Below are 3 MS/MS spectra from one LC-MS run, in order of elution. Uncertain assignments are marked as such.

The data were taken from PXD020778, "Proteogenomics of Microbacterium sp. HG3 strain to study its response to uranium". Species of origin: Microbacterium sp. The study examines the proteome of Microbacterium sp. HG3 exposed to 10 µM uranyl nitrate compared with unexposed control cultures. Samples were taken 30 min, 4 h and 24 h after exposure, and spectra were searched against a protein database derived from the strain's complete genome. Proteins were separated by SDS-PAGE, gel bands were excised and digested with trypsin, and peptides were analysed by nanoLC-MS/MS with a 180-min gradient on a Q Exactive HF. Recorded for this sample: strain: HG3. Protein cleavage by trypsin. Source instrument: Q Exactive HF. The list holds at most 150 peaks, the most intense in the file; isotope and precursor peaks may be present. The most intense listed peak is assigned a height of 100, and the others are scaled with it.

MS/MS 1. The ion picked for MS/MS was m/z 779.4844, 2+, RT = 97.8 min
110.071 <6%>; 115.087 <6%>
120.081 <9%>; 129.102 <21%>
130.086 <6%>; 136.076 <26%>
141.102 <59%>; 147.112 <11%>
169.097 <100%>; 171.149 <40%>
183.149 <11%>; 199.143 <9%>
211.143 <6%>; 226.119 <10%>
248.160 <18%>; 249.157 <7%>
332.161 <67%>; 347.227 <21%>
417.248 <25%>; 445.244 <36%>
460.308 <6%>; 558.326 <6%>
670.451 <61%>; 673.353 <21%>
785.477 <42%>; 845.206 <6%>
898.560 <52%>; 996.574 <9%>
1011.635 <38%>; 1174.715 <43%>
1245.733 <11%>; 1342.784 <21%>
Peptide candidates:
* IVPAYLLDPIIVTK selected as M+3 [99%]
Fragment annotation:
129.102 → y1-H2O
130.086 → y1-NH3
136.076 → imm(Y)
141.102 → int PA-CO
147.112 → y1
169.097 → int PA
183.149 → int PI-CO
211.143 → int PI
248.160 → y2
332.161 → int PAY
347.227 → y3
445.244 → int PAYL
460.308 → y4
558.326 → int PAYLL
670.451 → y6
673.353 → int PAYLLD
785.477 → y7
898.560 → y8
1011.635 → y9
1174.715 → y10
1245.733 → y11
1342.784 → y12

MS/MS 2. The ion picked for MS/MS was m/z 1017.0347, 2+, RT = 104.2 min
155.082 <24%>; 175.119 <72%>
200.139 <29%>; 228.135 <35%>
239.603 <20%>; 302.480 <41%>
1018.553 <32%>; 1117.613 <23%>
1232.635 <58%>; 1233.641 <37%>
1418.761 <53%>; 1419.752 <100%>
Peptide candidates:
* NLSAEVSVDVATVTTALGER selected as M+1 [90%]
Fragment annotation:
175.119 → y1
200.139 → a2
228.135 → b2
1117.613 → y11
1232.635 → y12
1233.641 → y12 isotope
1418.761 → y14

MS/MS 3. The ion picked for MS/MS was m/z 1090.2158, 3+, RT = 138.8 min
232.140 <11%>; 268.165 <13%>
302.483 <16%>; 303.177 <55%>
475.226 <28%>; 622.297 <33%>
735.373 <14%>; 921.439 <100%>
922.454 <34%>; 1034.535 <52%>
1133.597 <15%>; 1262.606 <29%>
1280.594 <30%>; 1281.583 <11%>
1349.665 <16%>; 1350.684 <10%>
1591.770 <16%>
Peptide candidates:
* VGGFVASAEGFTGQPGVINGSSDVLGEIFGDAGR selected as M+1 [40%]
* VGGFVASAEGFTGQPGVIN[Deamidated]GSSDVLGEIFGDAGR [15%]
A deamidated peptide is hard to tell from a heavier isotope of the unmodified one.
Fragment annotation (best match):
232.140 → y2
303.177 → y3
475.226 → y5
622.297 → y6
735.373 → y7
921.439 → y9
1034.535 → y10
1133.597 → y11